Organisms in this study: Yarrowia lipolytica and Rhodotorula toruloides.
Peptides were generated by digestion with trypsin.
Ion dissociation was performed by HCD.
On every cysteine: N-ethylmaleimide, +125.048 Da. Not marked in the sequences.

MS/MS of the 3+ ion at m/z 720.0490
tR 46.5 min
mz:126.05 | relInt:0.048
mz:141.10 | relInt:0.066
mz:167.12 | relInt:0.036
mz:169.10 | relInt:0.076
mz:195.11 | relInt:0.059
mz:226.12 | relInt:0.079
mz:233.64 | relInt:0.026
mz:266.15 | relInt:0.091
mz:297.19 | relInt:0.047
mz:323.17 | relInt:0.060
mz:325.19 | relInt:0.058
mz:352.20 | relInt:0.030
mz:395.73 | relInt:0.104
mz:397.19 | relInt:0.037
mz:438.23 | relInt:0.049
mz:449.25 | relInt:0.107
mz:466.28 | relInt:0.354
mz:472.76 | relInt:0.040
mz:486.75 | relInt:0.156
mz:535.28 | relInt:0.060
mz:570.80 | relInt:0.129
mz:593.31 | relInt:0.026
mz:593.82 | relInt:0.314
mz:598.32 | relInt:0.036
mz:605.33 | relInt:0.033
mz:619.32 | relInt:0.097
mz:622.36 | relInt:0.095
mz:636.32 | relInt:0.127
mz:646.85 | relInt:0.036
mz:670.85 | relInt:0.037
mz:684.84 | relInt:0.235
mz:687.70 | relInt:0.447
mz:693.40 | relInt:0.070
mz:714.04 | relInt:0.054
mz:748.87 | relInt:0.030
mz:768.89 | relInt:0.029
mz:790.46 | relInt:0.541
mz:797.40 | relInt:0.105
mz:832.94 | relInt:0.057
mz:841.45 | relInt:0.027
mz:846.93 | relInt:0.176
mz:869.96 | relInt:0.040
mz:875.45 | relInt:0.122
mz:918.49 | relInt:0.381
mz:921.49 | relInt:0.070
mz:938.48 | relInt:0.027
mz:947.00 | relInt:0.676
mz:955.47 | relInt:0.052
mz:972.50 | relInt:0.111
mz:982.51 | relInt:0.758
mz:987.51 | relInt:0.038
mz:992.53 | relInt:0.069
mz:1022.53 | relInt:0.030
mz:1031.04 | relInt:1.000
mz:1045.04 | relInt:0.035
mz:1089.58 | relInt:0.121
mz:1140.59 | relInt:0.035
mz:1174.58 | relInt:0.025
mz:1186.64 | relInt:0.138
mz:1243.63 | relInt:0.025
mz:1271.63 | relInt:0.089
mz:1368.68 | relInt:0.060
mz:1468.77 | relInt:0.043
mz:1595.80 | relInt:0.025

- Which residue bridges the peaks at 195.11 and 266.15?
  With a residue mass of 71.04, alanine (A) matches the gap of 71.04.

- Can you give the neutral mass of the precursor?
  Applying (m/z − 1.00728) × 3 yields 2157.125 Da.

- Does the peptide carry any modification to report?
  Nope.

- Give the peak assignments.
  - y4+, 466.28
- y4++, 233.64
- y6+, 622.36
- y7+, 693.40
- y8+, 790.46
- y8++, 395.73
- y9+, 921.49
- y10+, 992.53
- y11+, 1089.58
- y12+, 1186.64
- y12++, 593.82
- y15+, 1468.77
- y17++, 841.45
- y18++, 869.96
- y19++, 918.49
- y20++, 947.00
- y21++, 982.51
- y22++, 1031.04
- y22+++, 687.70
- b2+, 195.11
- b3+, 266.15
- b4+, 323.17
- b11+, 972.50
- b11++, 486.75
- b12++, 535.28
- b14++, 619.32
- b15+, 1368.68
- b15++, 684.84
- b17++, 768.89
- b18++, 797.40
- b19++, 846.93
- y3-NH3+, 352.20
- y4-NH3+, 449.25
- y17-NH3++, 832.94
- y20-NH3++, 938.48
- y22-NH3++, 1022.53
- b11-NH3+, 955.47
- a2+, 167.12
- prec-H2O+++, 714.04
- int. PA-CO, 141.10
- int. PA, 169.10
- int. QP, 226.12
- int. PAGV, 325.19
- int. PPAM, 397.19

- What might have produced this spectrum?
  1) PPAGPGGRPGQPPAMPAGVPPPR (secure)